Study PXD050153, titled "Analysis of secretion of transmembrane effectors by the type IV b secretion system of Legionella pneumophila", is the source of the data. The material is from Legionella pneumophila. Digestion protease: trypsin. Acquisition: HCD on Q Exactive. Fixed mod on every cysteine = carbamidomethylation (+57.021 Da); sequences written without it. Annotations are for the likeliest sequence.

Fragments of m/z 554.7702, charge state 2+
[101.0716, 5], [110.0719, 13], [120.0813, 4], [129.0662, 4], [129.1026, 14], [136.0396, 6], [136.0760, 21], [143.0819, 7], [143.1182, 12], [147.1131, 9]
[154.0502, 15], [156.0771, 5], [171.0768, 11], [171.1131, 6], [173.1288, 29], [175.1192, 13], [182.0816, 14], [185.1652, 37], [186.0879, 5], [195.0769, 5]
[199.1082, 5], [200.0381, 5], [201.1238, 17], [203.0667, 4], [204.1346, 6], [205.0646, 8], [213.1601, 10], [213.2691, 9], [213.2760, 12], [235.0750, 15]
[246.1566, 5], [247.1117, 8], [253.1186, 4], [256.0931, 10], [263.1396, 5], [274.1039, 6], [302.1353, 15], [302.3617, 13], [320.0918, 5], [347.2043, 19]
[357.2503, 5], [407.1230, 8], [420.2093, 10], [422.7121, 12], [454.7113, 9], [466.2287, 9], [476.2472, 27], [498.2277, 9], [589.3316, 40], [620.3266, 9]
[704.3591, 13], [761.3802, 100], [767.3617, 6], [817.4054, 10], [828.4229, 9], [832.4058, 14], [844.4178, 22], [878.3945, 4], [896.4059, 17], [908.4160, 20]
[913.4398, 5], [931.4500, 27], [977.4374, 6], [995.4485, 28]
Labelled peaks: 175.1192 [y1 +R], 246.1566 [y2 +A], 347.2043 [y3 +T], 476.2472 [y4 +E], 589.3316 [y5 +I], 704.3591 [y6 +D], 761.3802 [y7 +G], 908.4160 [y8 +M[Oxidation]], 454.7113 [y8++], 995.4485 [y9 +S], 498.2277 [y9++], 201.1238 [b2 +IS], 844.4178 [y8-CH4SO], 422.7121 [y8-CH4SO++], 931.4500 [y9-CH4SO], 977.4374 [y9-H2O], 466.2287 [y9-CH4SO++], 173.1288 [a2], 302.1353 [internal ETA], 320.0918 [internal M[Oxidation]GD], 407.1230 [internal SM[Oxidation]GD]
Peptide: ISM[Oxidation]GDIETAR, 99%
Monoisotopic mass: 1107.5230 Da
Mass error: +2.5 ppm
Matched intensity: 52%
Backbone bonds with an ion: 9 of 9
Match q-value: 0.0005
Measured neutral mass: 1107.526 Da
Residues whose order the peaks leave open: none